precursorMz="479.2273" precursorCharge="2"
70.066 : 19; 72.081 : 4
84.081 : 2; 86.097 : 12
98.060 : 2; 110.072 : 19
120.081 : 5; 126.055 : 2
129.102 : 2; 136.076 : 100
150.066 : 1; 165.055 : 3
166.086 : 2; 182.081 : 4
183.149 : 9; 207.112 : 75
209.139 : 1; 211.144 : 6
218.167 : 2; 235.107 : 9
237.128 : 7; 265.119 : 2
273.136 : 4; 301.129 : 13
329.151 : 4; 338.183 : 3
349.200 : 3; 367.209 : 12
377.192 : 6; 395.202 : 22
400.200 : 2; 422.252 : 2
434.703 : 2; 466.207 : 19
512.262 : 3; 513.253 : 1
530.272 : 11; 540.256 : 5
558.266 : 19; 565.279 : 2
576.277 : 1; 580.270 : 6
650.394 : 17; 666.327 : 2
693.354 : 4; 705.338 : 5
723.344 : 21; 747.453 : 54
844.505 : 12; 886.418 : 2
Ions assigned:
  166.09 y1+ +F
  329.15 y2+ +Y
  466.21 y3+ +H
  565.28 y4+ +V
  666.33 y5+ +T
  723.34 y6+ +G
  886.42 y7+ +Y
  235.11 b2+ +AY
  705.34 y6-H2O+
  434.70 y7-H2O++
  207.11 a2+
  273.14 internal HY-CO
  301.13 internal HY
  338.18 internal TVH
  395.20 internal GTVH
  400.20 internal VHY
  72.08 Imm-V
  110.07 Imm-H
  120.08 Imm-F
  136.08 Imm-Y
Putative IDs:
1. AYGTVHYF (prob. 0.99)
Formula: C47H60N10O12; Calculated monoisotopic mass: 956.4392 Da; Error: +0.9 ppm; Share of listed intensity explained: 58%; Bond coverage: 7 of 7; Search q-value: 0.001; Neutral mass: 956.440 Da; Order taken from the database: none

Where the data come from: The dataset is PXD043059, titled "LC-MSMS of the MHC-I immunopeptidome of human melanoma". The material is from Homo sapiens. Sample details: extract: MHC class I immunoprecipitated peptides. These are peptides measured without any protease digest. Spectra from orbitrap.